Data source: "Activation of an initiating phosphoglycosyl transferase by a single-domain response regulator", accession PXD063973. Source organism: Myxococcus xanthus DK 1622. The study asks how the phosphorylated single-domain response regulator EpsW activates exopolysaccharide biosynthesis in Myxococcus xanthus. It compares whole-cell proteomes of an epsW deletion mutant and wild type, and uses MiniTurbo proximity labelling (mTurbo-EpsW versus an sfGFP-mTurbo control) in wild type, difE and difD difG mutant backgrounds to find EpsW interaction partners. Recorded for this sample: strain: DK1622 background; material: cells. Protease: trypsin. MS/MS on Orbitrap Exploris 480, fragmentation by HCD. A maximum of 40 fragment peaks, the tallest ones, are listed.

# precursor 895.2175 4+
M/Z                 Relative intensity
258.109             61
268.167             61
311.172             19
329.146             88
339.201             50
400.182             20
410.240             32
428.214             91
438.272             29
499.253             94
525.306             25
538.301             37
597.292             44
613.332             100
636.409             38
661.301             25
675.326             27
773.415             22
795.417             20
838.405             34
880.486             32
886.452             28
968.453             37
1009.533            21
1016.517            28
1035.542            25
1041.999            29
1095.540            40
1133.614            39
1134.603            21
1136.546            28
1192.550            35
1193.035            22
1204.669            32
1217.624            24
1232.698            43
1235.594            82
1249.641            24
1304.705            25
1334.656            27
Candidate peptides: {"DAAAVAPVEEAAPVLQVVPAAASPEAGESPAVPVAAAQG": "60%"}
Neutral mass: 3576.841 Da
Ions assigned: 613.33 [y7], 880.49 [y10], 258.11 [b3], 329.15 [b4], 428.21 [b5], 499.25 [b6], 1095.54 [b12], 400.18 [y5-NH3], 268.17 [internal VAP], 311.17 [internal PAAA], 339.20 [internal AVAP], 410.24 [internal PVAAA], 438.27 [internal PVLQ], 538.30 [internal PVAAAQ], 597.29 [internal PVEEAA], 636.41 [internal PVLQVV]